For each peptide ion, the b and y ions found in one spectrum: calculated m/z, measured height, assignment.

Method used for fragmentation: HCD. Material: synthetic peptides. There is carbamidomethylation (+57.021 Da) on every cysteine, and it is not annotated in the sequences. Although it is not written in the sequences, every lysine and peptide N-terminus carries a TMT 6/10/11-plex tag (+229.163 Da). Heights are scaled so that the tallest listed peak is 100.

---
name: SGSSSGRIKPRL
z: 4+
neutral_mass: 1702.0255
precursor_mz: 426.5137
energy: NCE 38
mz: [132.102, 193.132, 248.176, 288.203, 317.202, 356.912, 371.760, 374.224, 385.256, 385.922, 414.933, 424.725, 428.303, 440.266, 443.944, 461.256, 462.951, 472.617, 481.267, 534.864, 548.288, 621.896, 635.320, 665.412, 692.341, 693.923, 742.514, 855.598]
intensity: [8, 1, 9, 3, 29, 7, 61, 100, 36, 4, 5, 32, 54, 46, 5, 99, 26, 37, 5, 2, 42, 7, 7, 7, 6, 31, 3, 2]
annotation: ["y1", "y3(2+)", "y4(3+)", "y2", "b1", "y7(3+)", "y4(2+)", "b2", "y3", "y8(3+)", "y9(3+)", "b7(2+)", "y5(2+)", "b9(3+)", "y10(3+)", "b3", "y11(3+)", "b10(3+)", "b8(2+)", "y7(2+)", "b4", "y9(2+)", "b5", "y10(2+)", "b6", "y11(2+)", "y4", "y5"]

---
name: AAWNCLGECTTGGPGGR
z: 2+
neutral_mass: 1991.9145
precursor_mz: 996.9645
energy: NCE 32
mz: [175.119, 301.207, 372.244, 386.215, 500.258, 558.324, 672.367, 832.397, 862.384, 945.481, 1048.448, 1131.545, 1161.532, 1435.605]
intensity: [17, 83, 100, 17, 17, 67, 33, 33, 33, 33, 50, 17, 17, 17]
annotation: ["y1", "b1", "b2", "y4", "y6", "b3", "b4", "b5", "y9", "b6", "y11", "b8", "y12", "y14"]

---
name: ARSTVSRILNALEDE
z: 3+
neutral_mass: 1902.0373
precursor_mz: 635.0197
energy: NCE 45
mz: [148.060, 229.158, 263.087, 272.674, 301.207, 323.198, 372.732, 494.298, 550.841, 607.383, 664.404, 699.923, 756.465, 820.986, 831.489, 878.499]
intensity: [62, 15, 42, 5, 13, 3, 3, 32, 9, 23, 100, 35, 8, 6, 6, 4]
annotation: ["y1", "b2(2+)", "y2", "b3(2+)", "b1", "b4(2+)", "b5(2+)", "b7(2+)", "b8(2+)", "b9(2+)", "b10(2+)", "b11(2+)", "b12(2+)", "b13(2+)", "b6", "b14(2+)"]

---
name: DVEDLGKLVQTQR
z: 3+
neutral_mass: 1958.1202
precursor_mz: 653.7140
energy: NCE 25
mz: [175.119, 303.178, 345.197, 404.225, 444.266, 573.308, 579.861, 608.353, 636.404, 664.895, 688.335, 693.917, 714.429, 744.436, 758.438, 778.458, 801.419, 807.972, 828.982, 893.012]
intensity: [8, 1, 5, 1, 2, 3, 3, 4, 100, 7, 46, 6, 11, 2, 3, 11, 2, 8, 6, 16]
annotation: ["y1", "y2", "b1", "y3", "b2", "b3", "y8(2+)", "b7(2+)", "y9(2+)", "b8(2+)", "b4", "y10(2+)", "b9(2+)", "y6", "y11(2+)", "b10(2+)", "b5", "y12(2+)", "b11(2+)", "b12(2+)"]

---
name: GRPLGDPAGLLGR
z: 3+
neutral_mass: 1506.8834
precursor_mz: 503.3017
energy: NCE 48
mz: [175.119, 222.150, 232.140, 270.676, 287.192, 345.224, 355.729, 413.243, 443.293, 458.309, 461.769, 497.288, 515.330, 525.798, 582.340, 586.367, 683.420, 710.451, 825.478, 855.468, 1050.589]
intensity: [46, 10, 14, 2, 17, 13, 7, 100, 7, 5, 13, 8, 24, 17, 4, 25, 74, 4, 12, 5, 4]
annotation: ["y1", "b2(2+)", "y2", "b3(2+)", "b1", "y3", "b5(2+)", "b6(2+)", "b2", "y4", "b7(2+)", "b8(2+)", "y5", "b9(2+)", "b10(2+)", "y6", "y7", "b5", "b6", "y9", "b9"]

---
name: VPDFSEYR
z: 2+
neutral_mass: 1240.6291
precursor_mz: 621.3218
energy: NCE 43
mz: [175.119, 329.239, 338.182, 426.291, 467.225, 541.318, 554.257, 688.387, 701.325, 775.419, 816.352, 904.461, 913.405]
intensity: [64, 92, 100, 2, 4, 53, 6, 12, 77, 10, 8, 8, 45]
annotation: ["y1", "b1", "y2", "b2", "y3", "b3", "y4", "b4", "y5", "b5", "y6", "b6", "y7"]

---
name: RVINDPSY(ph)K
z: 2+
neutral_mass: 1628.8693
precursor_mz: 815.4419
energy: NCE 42
mz: [376.276, 386.271, 485.340, 598.424, 619.305, 706.337, 712.467, 803.390, 827.494]
intensity: [14, 20, 5, 3, 3, 6, 10, 56, 100]
annotation: ["y1", "b1", "b2", "b3", "y2", "y3", "b4", "y4", "b5"]

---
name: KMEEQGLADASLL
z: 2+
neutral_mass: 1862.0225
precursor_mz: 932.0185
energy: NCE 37
mz: [132.102, 245.186, 581.321, 587.428, 637.863, 673.381, 718.469, 730.895, 766.413, 809.929, 847.511, 976.554, 1104.612, 1161.634, 1274.718, 1345.755, 1460.782]
intensity: [1, 4, 64, 8, 39, 21, 3, 100, 18, 7, 4, 5, 4, 6, 4, 1, 3]
annotation: ["y1", "y2", "b6(2+)", "b1", "b7(2+)", "b8(2+)", "b2", "b9(2+)", "b10(2+)", "b11(2+)", "b3", "b4", "b5", "b6", "b7", "b8", "b9"]